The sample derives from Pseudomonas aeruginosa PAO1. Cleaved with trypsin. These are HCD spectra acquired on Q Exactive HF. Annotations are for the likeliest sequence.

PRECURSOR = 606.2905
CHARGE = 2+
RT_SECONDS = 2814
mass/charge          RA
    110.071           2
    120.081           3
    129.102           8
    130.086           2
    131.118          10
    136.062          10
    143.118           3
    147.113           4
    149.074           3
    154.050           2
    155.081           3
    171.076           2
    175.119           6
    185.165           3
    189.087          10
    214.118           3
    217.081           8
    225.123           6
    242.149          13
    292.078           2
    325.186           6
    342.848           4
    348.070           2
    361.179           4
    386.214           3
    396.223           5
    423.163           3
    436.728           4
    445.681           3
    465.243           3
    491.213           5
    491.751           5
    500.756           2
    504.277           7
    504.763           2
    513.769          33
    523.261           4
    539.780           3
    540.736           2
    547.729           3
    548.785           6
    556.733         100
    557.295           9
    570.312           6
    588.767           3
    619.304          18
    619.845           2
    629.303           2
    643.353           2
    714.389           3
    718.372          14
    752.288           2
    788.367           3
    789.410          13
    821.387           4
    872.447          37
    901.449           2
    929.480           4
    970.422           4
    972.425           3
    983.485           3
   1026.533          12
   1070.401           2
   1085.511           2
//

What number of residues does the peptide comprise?
10 residues long.

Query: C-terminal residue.
Arginine (R).

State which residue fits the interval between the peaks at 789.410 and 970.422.
It works out to 181.012, which fits threonine (T) with phosphorylation (residue mass 181.014).

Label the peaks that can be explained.
175.119 (y1), 504.277 (y4), 619.304 (y5), 718.372 (y6), 789.410 (y7), 970.422 (y8), 242.149 (b2), 423.163 (b3), 872.447 (y8-H3PO4), 436.728 (y8-H3PO4^2), 500.756 (y9-H3PO4^2), 540.736 (y9-H2O^2), 225.123 (b2-NH3), 325.186 (b3-H3PO4), 396.223 (b4-H3PO4), 557.295 (p-H3PO4^2)

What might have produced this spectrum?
{"LQT[+79.9663]AVDSLER": 0.99}

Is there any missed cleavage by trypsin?
No site was missed.

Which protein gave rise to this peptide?
PspA/IM30 family protein (PA3731, Q9HXR1), residues 165 to 174.

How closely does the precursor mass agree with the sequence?
The theoretical m/z is 606.2870, which gives an error of +5.7 ppm.

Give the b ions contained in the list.
b2 and b3.